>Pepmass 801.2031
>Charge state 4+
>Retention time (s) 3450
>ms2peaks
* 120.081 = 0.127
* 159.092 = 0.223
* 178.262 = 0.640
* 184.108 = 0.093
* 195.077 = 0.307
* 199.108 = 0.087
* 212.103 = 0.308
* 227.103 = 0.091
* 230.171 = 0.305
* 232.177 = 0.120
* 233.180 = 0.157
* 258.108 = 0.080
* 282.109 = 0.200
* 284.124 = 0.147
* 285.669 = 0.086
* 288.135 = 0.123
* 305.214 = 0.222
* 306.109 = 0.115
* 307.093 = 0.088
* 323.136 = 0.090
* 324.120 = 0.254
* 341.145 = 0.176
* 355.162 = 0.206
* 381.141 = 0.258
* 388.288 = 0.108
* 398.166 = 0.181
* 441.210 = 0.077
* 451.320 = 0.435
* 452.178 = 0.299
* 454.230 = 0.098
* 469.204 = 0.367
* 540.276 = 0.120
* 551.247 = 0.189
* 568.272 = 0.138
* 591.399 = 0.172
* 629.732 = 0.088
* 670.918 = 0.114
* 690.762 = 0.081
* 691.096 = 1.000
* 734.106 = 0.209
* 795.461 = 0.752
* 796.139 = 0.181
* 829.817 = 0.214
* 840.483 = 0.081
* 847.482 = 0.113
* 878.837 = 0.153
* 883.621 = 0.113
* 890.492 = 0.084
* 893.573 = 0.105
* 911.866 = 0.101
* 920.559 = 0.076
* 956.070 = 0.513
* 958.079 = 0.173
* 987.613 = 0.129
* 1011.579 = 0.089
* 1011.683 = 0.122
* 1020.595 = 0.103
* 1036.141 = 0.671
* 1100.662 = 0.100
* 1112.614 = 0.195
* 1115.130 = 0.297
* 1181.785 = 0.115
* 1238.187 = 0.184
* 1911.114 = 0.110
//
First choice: NPEGAVFTWEPSTGK[TMTpro]DAVQK[TMTpro]K[TMTpro] [0.99]
Modifications: a TMTpro tag on K15, a TMTpro tag on K20 and a TMTpro tag on K21; Precursor error: +5.7 ppm; Intensity explained: 64%; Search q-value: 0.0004; Measured neutral mass: 3200.783 Da
Ions assigned:
451.320,y1
883.621,y2
1011.683,y3
1181.785,y5
591.399,y5^2
893.573,y8^2
629.732,y9^3
987.613,y10^2
1036.141,y11^2
691.096,y11^3
1100.662,y12^2
734.106,y12^3
796.139,y13^3
829.817,y14^3
878.837,y15^3
911.866,y16^3
212.103,b2
341.145,b3
398.166,b4
469.204,b5
568.272,b6
195.077,b2-17
323.136,b3-18
324.120,b3-17
381.141,b4-17
452.178,b5-17
551.247,b6-17
184.108,a2
441.210,a5
540.276,a6
199.108,internal PE-28
227.103,internal PE
258.108,internal EGA
284.124,internal PEG
288.135,internal TW
355.162,internal PEGA
454.230,internal PEGAV
890.492,internal PSTGK[TMTpro]D
120.081,imm. F
159.092,imm. W
305.214,intact tag

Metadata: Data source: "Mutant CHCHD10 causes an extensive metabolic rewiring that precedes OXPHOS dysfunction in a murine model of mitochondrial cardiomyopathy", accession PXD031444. Sample origin: Mus musculus. The proteins underwent trypsin digestion. The fragmentation method was HCD, and the measurements were made on Orbitrap Fusion Lumos.